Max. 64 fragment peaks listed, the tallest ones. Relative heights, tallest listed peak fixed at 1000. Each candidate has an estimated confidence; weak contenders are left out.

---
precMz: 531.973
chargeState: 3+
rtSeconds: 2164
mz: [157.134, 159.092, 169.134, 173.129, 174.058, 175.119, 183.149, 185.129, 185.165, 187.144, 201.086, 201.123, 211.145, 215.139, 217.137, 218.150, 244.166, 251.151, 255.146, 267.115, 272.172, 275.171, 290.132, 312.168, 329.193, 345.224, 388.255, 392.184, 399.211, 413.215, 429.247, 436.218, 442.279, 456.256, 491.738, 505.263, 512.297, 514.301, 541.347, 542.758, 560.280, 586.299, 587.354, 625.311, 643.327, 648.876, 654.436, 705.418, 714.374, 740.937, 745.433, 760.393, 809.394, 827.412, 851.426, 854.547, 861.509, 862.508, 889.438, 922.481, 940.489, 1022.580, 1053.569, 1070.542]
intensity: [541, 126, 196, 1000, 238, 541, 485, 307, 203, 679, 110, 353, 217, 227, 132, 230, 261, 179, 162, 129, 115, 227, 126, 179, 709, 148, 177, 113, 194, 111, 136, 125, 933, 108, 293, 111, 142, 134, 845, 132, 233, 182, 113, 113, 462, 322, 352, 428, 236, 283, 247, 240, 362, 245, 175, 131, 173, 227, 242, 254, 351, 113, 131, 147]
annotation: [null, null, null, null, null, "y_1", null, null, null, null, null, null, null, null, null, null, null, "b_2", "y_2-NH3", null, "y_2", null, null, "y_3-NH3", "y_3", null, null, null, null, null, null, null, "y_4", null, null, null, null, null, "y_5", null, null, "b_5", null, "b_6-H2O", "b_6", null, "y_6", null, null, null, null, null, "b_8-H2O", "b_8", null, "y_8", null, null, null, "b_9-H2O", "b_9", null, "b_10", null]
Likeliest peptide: LHTYAGPSLLVLGPR
Probability correct: 0.99
PTMs: none
Bonds covered: 11 of 14
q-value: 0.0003
Organism: Homo sapiens
Neutral mass: 1592.897 Da
Cleavage: one end was not made by the enzyme
Residues the ladder does not order: L1-H2, T3-A5

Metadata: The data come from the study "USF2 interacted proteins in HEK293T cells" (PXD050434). Material from Homo sapiens was analysed. Peptides were produced with trypsin as the protease. The fragmentation method was HCD, and the measurements were made on Orbitrap Exploris 240.